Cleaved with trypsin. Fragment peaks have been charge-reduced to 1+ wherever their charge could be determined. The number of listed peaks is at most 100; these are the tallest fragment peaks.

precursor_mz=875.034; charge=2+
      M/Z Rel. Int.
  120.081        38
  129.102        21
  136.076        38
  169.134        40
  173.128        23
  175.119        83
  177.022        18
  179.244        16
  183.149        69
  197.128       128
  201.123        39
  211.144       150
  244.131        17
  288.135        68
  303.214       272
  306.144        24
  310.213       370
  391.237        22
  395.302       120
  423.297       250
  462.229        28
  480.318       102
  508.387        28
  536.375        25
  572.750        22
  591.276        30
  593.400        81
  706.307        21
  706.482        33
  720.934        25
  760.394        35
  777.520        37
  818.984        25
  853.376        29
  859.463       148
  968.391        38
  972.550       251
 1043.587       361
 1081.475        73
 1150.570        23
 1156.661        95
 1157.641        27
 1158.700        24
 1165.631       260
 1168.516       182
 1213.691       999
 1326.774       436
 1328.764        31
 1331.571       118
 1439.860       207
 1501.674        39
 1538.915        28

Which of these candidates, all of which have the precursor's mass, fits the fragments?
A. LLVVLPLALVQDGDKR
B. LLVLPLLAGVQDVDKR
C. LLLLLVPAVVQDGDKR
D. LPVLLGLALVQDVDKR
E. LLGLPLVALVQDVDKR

(D)
In terms of matched b and y ions, the counts are 2 for A, 6 for B, 2 for C, 18 for D and 8 for E.

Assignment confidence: 99%
Annotated peaks: y11 at 1213.69; y12 at 1326.77; b3 at 310.21; y9 at 1043.59; y2 at 303.21; y8 at 972.55; b4 at 423.30; y13 at 1439.86; b2 at 211.14; y7 at 859.46; internal PV at 197.13; a4 at 395.30; internal PVLLG at 480.32; y10 at 1156.66; y1 at 175.12; b6 at 593.40; a2 at 183.15; internal PV-CO at 169.13; b8 at 777.52; y6 at 760.39; b7 at 706.48; y14 at 1538.92; a5 at 508.39; b5 at 536.38; internal DK at 244.13